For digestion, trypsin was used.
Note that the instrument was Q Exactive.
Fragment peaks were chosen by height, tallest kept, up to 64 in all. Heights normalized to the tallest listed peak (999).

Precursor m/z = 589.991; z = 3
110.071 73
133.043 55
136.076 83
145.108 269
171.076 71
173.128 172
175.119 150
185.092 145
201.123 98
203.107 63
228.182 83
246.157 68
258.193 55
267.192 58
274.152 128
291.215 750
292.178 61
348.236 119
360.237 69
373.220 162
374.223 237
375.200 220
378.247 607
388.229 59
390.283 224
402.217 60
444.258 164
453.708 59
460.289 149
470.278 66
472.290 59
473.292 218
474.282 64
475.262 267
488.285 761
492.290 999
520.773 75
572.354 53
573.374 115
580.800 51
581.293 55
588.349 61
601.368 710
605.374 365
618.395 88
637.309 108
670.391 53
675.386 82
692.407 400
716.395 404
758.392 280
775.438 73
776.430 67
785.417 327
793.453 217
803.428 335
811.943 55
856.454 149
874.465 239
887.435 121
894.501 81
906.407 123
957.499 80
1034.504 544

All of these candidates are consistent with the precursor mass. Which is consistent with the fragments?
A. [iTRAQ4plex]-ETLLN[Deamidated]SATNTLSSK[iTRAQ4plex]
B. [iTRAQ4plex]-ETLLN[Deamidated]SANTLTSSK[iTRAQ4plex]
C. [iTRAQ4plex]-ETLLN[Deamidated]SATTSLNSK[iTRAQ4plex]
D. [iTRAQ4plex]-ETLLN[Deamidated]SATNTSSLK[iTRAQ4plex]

Answer: C
Matched fragment ions of the b and y series: 11 for A, 10 for B, 14 for C and 10 for D.

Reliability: 99%
Marked peaks: cleaved tag at 145.108, int SL-CO at 173.128, int SL at 201.123, a1 at 246.157, b1 at 274.152, y1 at 291.215, y2-H2O at 360.237, b2 at 375.200, y2 at 378.247, y6-H2O²⁺ at 388.229, a3 at 460.289, b3-H2O at 470.278, y3-H2O at 474.282, y3-NH3 at 475.262, b3 at 488.285, y3 at 492.290, a4 at 573.374, y4-NH3 at 588.349, b4 at 601.368, y4 at 605.374, y5-NH3 at 675.386, y5 at 692.407, b5 at 716.395, y6-H2O at 775.438, y6-NH3 at 776.430, b6-H2O at 785.417, y6 at 793.453, b6 at 803.428, b7-H2O at 856.454, b7 at 874.465, y7 at 894.501, b8-H2O at 957.499